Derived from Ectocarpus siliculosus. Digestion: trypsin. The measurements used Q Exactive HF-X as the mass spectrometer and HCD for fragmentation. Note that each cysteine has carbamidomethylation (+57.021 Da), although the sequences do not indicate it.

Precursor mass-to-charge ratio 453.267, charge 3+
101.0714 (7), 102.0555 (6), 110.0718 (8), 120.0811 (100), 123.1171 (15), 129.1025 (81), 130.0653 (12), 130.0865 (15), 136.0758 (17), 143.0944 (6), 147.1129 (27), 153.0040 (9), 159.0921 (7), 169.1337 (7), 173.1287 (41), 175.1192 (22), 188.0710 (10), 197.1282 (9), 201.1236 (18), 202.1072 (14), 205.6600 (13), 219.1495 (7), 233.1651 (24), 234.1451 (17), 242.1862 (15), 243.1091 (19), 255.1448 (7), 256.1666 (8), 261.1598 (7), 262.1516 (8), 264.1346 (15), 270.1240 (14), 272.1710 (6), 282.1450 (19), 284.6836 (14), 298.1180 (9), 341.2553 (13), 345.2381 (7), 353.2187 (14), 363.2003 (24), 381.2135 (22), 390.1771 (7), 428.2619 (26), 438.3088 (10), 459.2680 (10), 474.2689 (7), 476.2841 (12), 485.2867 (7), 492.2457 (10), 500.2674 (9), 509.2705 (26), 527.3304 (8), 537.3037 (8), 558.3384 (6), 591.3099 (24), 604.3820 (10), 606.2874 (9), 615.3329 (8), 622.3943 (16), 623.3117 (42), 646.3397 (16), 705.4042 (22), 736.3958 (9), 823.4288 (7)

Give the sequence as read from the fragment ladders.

Given a precursor m/z of 453.267 and a charge of 3+, the neutral mass equals 1356.779 Da.

y ladder, starting at 19.018 for water plus a proton, read from the C-terminus:
y1 147.1129: +128.0951 = K
y2 234.1451: +87.0322 = S
y3 381.2135: +147.0684 = F
y4 509.2705: +128.0570 = Q
y5 623.3117: +114.0412 = N
y6 736.3958: +113.0841 = L/I
y7 823.4288: +87.0330 = S
MH+ - last y ion: 534.36 = a stretch that the mass alone does not identify

b ladder (N-terminus first), start = proton (1.007):
b2 242.1862: +241.1789 = tentatively K + L/I, order unknown
b3 341.2553: +99.0691 = V
b4 438.3088: +97.0535 = P
b6 622.3943: +184.0855 = tentatively P + S, order unknown

Across the two ladders, b 438.3088 to the complement of y 823.4288: 97.06 = P

What the steps support is [241.1789 Da]VPPSLNQFSK; they leave the rest open. Each L may be isoleucine.

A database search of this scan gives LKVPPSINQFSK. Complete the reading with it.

- LK: calculated 241.179, observed 241.1789
Its calculated mass is 1356.777 Da, and the precursor gives 1356.779.

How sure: 99%
Marked peaks:
120.0811 Imm-F
129.1025 y1-H2O
623.3117 y5
147.1129 y1
509.2705 y4
363.2003 y3-H2O
381.2135 y3
282.1450 internal PPS
234.1451 y2
622.3943 b6
242.1862 b2
130.0865 y1-NH3
264.1346 internal PPS-H2O
341.2553 b3
604.3820 b6-H2O
438.3088 b4
492.2457 y4-NH3
500.2674 y9-H2O++
736.3958 y6
606.2874 y5-NH3
101.0714 Imm-Q
390.1771 internal NQF
823.4288 y7